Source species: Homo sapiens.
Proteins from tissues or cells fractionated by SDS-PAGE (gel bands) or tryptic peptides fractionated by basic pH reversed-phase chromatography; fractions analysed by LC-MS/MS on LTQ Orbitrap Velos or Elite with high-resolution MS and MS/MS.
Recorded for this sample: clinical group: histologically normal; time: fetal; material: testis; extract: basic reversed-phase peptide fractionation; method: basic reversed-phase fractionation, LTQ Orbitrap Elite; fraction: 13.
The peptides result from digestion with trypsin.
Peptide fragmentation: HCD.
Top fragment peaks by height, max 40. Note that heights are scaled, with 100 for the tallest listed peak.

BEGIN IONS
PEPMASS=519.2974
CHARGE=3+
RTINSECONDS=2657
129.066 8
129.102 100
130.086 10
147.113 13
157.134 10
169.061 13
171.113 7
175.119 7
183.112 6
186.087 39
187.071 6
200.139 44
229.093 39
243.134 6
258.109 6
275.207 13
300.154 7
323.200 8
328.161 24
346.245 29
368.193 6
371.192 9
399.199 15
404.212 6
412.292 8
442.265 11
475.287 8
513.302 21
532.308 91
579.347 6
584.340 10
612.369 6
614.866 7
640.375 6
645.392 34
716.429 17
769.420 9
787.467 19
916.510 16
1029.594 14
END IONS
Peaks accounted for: 147.113 y1 | 275.207 y2 | 346.245 y3 | 475.287 y4 | 532.308 y5 | 645.392 y6 | 323.200 y6^2+ | 716.429 y7 | 787.467 y8 | 916.510 y9 | 1029.594 y10 | 579.347 y11^2+ | 614.866 y12^2+ | 229.093 b2 | 328.161 b3 | 399.199 b4 | 640.375 b6 | 769.420 b7 | 129.102 y1-H2O | 130.086 y1-NH3 | 169.061 int(GE-H2O) | 171.113 int(VA) | 187.071 int(GE) | 200.139 int(AK) | 243.134 int(LE) | 258.109 int(GEA) | 300.154 int(LGE) | 371.192 int(ALGE) | 412.292 int(VAKL) | 442.265 int(AKLE)
Match: [Carbamyl]-GQVAKLEAALGEAKK [99%]
Chemical formula: C67H118N20O22; Matched intensity: 83%; Bonds covered: 13 of 14; Protein's organism: Homo sapiens; Measured neutral mass: 1554.870 Da